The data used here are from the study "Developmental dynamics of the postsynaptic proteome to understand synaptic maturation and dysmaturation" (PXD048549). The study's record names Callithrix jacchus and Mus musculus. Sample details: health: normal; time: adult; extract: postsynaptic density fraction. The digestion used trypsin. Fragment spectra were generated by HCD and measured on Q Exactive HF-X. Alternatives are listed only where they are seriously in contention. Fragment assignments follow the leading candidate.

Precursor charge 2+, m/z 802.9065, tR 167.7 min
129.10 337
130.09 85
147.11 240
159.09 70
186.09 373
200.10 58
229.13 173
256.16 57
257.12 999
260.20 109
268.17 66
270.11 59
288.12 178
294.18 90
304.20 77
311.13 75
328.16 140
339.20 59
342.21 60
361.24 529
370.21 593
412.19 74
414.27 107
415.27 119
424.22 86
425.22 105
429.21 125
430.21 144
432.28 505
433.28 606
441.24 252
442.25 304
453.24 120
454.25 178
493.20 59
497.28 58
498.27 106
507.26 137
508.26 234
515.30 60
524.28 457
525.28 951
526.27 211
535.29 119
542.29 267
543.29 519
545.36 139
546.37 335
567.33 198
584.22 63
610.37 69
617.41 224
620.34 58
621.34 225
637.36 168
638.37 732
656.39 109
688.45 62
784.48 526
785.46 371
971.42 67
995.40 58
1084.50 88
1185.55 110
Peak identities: y1-H2O 129.10, y1-NH3 130.09, y1 147.11, immonium W 159.09, b2 200.10, b3-NH3 311.13, b3 328.16, y5 535.29
Plausible peptides:
#1 AQQEAWVEKPSFGK | probable, 90%
Theoretical neutral mass: 1603.7995 Da | Precursor error: -0.6 ppm | Bonds covered: 4 of 13 | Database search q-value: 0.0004 | Order not fixed by the main ion series: A1-Q2, E4-K9, P10-G13